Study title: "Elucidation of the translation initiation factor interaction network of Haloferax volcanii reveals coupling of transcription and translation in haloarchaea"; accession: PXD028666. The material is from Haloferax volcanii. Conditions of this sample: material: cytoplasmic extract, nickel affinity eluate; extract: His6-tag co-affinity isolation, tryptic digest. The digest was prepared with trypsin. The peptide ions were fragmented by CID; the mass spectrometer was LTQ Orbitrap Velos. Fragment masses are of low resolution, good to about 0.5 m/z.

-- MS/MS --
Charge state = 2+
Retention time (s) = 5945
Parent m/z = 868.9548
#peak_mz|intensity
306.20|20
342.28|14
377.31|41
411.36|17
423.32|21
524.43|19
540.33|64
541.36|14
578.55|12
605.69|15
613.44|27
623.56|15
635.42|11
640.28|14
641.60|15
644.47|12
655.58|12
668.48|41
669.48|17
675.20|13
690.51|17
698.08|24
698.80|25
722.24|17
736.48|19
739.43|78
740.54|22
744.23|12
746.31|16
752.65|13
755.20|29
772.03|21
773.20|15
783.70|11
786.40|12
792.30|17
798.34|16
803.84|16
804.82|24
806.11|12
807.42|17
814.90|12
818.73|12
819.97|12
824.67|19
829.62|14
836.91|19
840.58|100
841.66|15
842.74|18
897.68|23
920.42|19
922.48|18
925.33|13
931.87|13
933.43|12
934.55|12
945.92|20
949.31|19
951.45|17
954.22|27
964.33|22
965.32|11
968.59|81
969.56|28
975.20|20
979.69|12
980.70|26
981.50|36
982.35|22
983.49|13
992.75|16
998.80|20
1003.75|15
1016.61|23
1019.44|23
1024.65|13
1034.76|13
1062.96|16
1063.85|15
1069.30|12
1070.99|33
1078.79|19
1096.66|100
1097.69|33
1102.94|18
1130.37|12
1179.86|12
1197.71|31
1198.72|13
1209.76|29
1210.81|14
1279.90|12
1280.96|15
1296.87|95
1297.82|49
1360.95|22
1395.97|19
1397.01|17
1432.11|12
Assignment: EVLVSLQQTAQYAMR
How sure: 99%
Mods: none
Monoisotopic mass: 1735.8927 Da
Explained intensity: 48%
Bond coverage: 12 of 14
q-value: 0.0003
Source protein: AbrB/MazE/SpoVT family DNA-binding domain-containing protein (FQA18_03420, A0A558GDY4)
Species: Haloferax volcanii
Order not fixed by the main ion series: E1-V2, M14-R15
Assigned peaks:
m/z 306.20: y2
m/z 342.28: b3
m/z 377.31: y3
m/z 423.32: b4-H2O
m/z 540.33: y4
m/z 541.36: y4 iso1
m/z 623.56: b6-H2O
m/z 641.60: b6
m/z 668.48: y5
m/z 669.48: y5 iso1
m/z 739.43: y6
m/z 740.54: y6 iso1
m/z 755.20: y13++
m/z 840.58: y7
m/z 841.66: y7 iso1
m/z 897.68: b8
m/z 968.59: y8
m/z 969.56: y8 iso1
m/z 980.70: b9-H2O
m/z 1096.66: y9
m/z 1097.69: y9 iso1
m/z 1179.86: b11-H2O
m/z 1197.71: b11
m/z 1198.72: b11 iso1
m/z 1209.76: y10
m/z 1210.81: y10 iso1
m/z 1296.87: y11
m/z 1297.82: y11 iso1
m/z 1395.97: y12
m/z 1397.01: y12 iso1